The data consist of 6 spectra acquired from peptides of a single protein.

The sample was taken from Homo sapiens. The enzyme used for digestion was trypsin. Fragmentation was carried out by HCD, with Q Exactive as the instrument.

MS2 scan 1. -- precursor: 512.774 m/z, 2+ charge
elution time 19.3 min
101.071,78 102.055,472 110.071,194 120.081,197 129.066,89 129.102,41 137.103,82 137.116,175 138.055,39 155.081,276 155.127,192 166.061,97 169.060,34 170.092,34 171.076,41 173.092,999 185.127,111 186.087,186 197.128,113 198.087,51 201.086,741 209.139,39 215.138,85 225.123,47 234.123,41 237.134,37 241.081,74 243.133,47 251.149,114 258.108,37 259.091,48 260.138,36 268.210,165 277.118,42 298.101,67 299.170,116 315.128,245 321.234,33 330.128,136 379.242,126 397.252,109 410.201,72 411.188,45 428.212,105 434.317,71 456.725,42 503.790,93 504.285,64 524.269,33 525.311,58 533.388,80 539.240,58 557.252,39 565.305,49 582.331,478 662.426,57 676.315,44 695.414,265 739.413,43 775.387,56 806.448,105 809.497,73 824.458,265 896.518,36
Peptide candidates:
1) AEELGQELK[Label:13C(6)15N(2)] (confidence 0.99)
Peak annotations: imm Q (101.071), imm E (102.055), y1-H2O (137.116), y1 (155.127), a2 (173.092), internal-GQ (186.087), b2 (201.086), internal-EL-CO (215.138), internal-EL-H2O (225.123), internal-EE-H2O (241.081), internal-EL (243.133), internal-QE (258.108), internal-EE (259.091), y2 (268.210), internal-LGQ (299.170), internal-GQE (315.128), b3 (330.128), y3-H2O (379.242), y3 (397.252), internal-ELGQ (428.212), y4 (525.311), y5-NH3 (565.305), y5 (582.331), y6 (695.414), y7-H2O (806.448), y7 (824.458)

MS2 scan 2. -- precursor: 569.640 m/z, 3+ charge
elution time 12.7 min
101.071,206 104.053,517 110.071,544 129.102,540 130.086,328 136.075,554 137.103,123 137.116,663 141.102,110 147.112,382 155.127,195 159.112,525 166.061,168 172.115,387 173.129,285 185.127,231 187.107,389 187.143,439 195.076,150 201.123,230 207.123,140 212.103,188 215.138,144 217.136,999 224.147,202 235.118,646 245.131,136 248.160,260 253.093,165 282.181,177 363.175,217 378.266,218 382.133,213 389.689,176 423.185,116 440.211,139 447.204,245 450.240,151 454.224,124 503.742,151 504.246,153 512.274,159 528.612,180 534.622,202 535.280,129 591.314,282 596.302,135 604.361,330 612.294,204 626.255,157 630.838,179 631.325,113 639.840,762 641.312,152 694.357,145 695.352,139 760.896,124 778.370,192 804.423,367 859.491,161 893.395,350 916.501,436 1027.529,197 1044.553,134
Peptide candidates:
1) VSLEPHQGPGTPESK[Label:13C(6)15N(2)]K[Label:13C(6)15N(2)] (confidence 0.99)
Peak annotations: imm Q (101.071), imm H (110.071), y1-H2O (137.116), y1 (155.127), a2 (159.112), b2 (187.107), internal-GPG (212.103), b3-H2O (282.181), internal-PHQ (363.175), y3 (378.266), y9-NH3++ (450.240), y11++ (591.314), y5 (604.361), y12-H2O++ (630.838), y12-NH3++ (631.325), y12++ (639.840), y13-H2O++ (695.352), y14++ (760.896), y15++ (804.423), y8 (859.491), y9 (916.501), y10-NH3 (1027.529), y10 (1044.553)

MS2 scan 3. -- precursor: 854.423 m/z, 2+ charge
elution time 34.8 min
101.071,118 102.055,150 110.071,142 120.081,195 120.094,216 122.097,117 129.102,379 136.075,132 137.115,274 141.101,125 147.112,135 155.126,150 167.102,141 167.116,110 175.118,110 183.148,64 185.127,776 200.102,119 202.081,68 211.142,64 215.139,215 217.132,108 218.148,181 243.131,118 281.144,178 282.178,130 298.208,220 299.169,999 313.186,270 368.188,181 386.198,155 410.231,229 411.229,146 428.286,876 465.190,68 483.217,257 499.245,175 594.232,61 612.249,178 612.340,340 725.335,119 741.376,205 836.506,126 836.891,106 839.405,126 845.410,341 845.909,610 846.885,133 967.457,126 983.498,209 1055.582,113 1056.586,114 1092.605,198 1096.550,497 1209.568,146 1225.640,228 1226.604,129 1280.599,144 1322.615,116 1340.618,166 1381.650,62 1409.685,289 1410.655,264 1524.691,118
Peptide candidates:
1) SNR[Label:13C(6)15N(4)]DELELELAENR[Label:13C(6)15N(4)] (confidence 0.99)
Peak annotations: imm E (102.055), y1-H2O (167.116), y1 (185.127), b2 (202.081), y2 (299.169), b3 (368.188), b4 (483.217), y4 (499.245), b5 (612.249), y5 (612.340), b6 (725.335), y6 (741.376), parent-H2O++ (845.410), parent-NH3++ (845.909), b8 (967.457), y8 (983.498), y10 (1225.640), b12 (1409.685)

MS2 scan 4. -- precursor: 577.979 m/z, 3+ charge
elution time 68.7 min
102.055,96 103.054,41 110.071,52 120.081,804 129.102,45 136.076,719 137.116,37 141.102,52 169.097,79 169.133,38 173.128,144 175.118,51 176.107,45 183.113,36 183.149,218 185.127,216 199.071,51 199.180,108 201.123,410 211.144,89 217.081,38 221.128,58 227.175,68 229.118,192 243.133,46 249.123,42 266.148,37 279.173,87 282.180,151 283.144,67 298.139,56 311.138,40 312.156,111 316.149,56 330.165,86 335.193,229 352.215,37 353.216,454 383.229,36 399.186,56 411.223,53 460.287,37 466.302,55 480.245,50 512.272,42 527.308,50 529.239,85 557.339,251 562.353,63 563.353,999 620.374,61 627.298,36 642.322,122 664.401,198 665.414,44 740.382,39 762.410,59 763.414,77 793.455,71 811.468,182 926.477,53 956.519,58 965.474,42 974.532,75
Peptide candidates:
1) VESLESLYFTPIPAR[Label:13C(6)15N(4)] (confidence 0.99)
Peak annotations: imm E (102.055), imm F (120.081), imm Y (136.076), internal-PA-CO (141.102), internal-PA (169.097), internal-PI-CO (183.149), y1 (185.127), internal-ES-H2O (199.071), a2 (201.123), internal-PI (211.144), internal-ES (217.081), internal-FT-CO (221.128), b2 (229.118), internal-LE (243.133), internal-FT (249.123), y5++ (282.180), internal-YF-CO (283.144), b3-H2O (298.139), internal-YF (311.138), internal-ESL-H2O (312.156), b3 (316.149), internal-ESL (330.165), y3 (353.216), b4-H2O (411.223), y4 (466.302), y5 (563.353), b6-H2O (627.298), y6 (664.401), b7-H2O (740.382), y7-H2O (793.455), y7 (811.468), y8-H2O (956.519), y8 (974.532)

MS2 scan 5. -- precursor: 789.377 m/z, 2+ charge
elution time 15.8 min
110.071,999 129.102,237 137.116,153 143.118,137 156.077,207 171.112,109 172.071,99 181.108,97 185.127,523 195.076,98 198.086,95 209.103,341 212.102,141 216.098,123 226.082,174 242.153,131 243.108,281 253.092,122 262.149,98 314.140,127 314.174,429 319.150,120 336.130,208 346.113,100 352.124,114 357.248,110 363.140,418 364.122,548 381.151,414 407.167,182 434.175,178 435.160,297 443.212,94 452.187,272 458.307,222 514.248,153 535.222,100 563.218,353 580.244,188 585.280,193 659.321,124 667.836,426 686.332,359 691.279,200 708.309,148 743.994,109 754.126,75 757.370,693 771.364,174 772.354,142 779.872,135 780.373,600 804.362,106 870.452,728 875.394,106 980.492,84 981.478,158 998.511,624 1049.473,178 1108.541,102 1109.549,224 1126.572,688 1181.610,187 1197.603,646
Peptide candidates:
1) QDHAQQLATAAEER[Label:13C(6)15N(4)] (confidence 0.99)
Peak annotations: imm H (110.071), internal-HA-CO (181.108), y1 (185.127), internal-HA (209.103), a2 (216.098), b2-H2O (226.082), internal-DH (253.092), b3-H2O (363.140), b3-NH3 (364.122), b3 (381.151), b4-H2O (434.175), b4-NH3 (435.160), y3 (443.212), b4 (452.187), y4 (514.248), b5-NH3 (563.218), b5 (580.244), y5 (585.280), y12-NH3++ (659.321), y12++ (667.836), y6 (686.332), b6-NH3 (691.279), b6 (708.309), y7 (757.370), parent-H2O++ (780.373), b7-NH3 (804.362), y8 (870.452), b8-NH3 (875.394), y9-H2O (980.492), y9-NH3 (981.478), y9 (998.511), y10-NH3 (1109.549), y10 (1126.572), y11 (1197.603)

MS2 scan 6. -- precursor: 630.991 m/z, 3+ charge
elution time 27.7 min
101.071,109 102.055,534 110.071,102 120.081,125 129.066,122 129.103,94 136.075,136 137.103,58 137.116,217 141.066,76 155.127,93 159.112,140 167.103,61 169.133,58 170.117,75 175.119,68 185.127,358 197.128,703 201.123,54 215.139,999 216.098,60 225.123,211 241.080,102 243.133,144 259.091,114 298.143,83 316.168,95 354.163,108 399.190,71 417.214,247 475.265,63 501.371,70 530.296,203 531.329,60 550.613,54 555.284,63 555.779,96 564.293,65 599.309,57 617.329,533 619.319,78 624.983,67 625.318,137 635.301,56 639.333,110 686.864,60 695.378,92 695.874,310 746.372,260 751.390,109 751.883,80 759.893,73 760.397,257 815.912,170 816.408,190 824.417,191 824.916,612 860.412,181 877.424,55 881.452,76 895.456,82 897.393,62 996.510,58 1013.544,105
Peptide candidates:
1) ELEELR[Label:13C(6)15N(4)]DK[Label:13C(6)15N(2)]NESLTMR[Label:13C(6)15N(4)] (confidence 0.99)
Peak annotations: a1 (102.055), y1 (185.127), internal-SL (201.123), a2 (215.139), b2-H2O (225.123), internal-EE-H2O (241.080), b2 (243.133), internal-EE (259.091), y2 (316.168), b3-H2O (354.163), y3 (417.214), y4 (530.296), b9-H2O++ (564.293), y5 (617.329), parent-H2O+++ (624.983), parent-NH3+++ (625.318), y10++ (639.333), y11-H2O++ (686.864), y11++ (695.874), y6 (746.372), y12-H2O++ (751.390), y12-NH3++ (751.883), y12++ (760.397), y13-H2O++ (815.912), y13-NH3++ (816.408), y13++ (824.916), y7 (860.412), b7-H2O (877.424), y14++ (881.452), y8 (996.510), b8-H2O (1013.544)

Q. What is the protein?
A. Nuclear mitotic apparatus protein 1 (NUMA1, Q14980).